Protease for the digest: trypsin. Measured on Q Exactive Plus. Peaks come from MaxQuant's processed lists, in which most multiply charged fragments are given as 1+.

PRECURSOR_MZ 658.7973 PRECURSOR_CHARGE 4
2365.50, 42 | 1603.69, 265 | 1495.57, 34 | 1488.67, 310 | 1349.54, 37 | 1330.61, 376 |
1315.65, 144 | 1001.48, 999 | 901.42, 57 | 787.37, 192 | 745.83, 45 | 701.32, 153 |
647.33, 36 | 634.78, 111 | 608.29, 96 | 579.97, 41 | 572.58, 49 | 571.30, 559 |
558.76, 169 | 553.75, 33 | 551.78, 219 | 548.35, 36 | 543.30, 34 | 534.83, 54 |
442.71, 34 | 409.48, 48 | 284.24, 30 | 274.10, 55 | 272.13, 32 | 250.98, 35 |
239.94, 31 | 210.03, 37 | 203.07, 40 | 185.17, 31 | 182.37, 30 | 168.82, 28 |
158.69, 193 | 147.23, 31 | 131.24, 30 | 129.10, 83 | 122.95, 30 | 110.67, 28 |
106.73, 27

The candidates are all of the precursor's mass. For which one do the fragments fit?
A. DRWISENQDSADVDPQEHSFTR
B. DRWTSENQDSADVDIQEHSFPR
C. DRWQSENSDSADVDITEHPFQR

Candidate A.

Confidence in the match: 0.99
Peak identities: 1001.48 [y8+], 571.30 [b4+], 1330.61 [y11+], 1488.67 [y13+], 1603.69 [y14+], 787.37 [b6+], 558.76 [y9++], 701.32 [y12++], 608.29 [y10++], 901.42 [b7+], 274.10 [internal DSA], 203.07 [internal DS], 647.33 [y5+], 543.30 [a4+], 442.71 [b7-NH3++], 272.13 [b2+]